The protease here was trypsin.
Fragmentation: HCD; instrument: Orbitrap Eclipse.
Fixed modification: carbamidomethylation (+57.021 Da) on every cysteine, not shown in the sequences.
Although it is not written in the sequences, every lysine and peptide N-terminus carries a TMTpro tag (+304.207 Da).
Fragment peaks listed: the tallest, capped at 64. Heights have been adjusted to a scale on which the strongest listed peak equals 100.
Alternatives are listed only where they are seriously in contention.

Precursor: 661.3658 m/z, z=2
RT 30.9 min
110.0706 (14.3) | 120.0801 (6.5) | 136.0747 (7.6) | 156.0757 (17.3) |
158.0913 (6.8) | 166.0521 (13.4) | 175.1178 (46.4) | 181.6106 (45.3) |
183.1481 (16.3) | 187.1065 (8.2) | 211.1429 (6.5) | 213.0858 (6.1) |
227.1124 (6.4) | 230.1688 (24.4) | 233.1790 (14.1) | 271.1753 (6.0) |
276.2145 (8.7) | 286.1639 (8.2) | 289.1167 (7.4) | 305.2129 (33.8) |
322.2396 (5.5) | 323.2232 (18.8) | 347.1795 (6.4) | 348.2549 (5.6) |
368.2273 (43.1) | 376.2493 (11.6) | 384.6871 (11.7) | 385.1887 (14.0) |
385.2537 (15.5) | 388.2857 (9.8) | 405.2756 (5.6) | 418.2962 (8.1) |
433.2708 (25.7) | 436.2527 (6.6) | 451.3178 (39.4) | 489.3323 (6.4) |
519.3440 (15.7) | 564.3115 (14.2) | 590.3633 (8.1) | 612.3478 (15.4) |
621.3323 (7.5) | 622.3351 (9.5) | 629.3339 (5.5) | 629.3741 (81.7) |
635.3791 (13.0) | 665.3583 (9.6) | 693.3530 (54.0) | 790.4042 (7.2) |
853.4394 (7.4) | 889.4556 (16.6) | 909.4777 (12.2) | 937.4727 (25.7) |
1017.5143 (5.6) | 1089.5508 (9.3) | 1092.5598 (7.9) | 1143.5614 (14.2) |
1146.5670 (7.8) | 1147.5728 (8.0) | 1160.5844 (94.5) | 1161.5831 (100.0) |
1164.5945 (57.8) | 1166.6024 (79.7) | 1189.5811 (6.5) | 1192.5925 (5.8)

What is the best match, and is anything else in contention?
QMEPFPLR [99%]

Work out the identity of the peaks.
{"175.1178": "y1", "385.2537": "y3", "629.3741": "y5", "889.4556": "y7", "433.2708": "b1", "564.3115": "b2", "693.3530": "b3", "790.4042": "b4", "937.4727": "b5", "158.0913": "y1-NH3", "271.1753": "y2-NH3", "368.2273": "y3-NH3", "612.3478": "y5-NH3", "405.2756": "a1", "665.3583": "a3", "909.4777": "a5", "120.0801": "imm(F)", "305.2129": "whole tag"}

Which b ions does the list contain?
b1, b2, b3, b4 and b5.

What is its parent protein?
Peptide deformylase, mitochondrial (PDF, Q9HBH1), residues 144 to 151.